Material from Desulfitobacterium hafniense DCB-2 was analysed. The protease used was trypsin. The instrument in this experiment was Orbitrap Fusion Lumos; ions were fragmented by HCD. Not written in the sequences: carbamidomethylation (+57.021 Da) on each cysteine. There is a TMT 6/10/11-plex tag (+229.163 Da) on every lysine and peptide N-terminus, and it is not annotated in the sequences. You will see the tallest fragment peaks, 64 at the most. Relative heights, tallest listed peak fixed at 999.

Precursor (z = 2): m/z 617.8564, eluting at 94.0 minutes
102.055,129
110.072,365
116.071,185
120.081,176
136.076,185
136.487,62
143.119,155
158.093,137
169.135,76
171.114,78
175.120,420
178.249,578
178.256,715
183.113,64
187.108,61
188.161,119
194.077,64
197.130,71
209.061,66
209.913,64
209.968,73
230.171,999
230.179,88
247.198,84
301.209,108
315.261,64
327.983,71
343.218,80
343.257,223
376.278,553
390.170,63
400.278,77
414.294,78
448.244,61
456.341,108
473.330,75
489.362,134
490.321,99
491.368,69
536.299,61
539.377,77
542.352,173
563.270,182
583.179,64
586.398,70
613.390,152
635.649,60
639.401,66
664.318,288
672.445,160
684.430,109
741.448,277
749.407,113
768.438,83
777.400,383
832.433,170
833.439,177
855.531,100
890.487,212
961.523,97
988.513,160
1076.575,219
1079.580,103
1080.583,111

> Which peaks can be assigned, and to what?
175.120  y1
672.445  y6
448.244  b1
563.270  b2
664.318  b3
777.400  b4
890.487  b5
961.523  b6
158.093  y1-NH3
749.407  a4
230.171  intact tag

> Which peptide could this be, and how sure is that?
W(diox)DTLLAVR
Reliability: 0.90
Lower-ranked matches: nothing close

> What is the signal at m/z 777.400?
The ion observed at m/z 777.400 is b4. It represents the first 4 residues (WDTL), charge 1+.

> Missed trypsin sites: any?
No, none.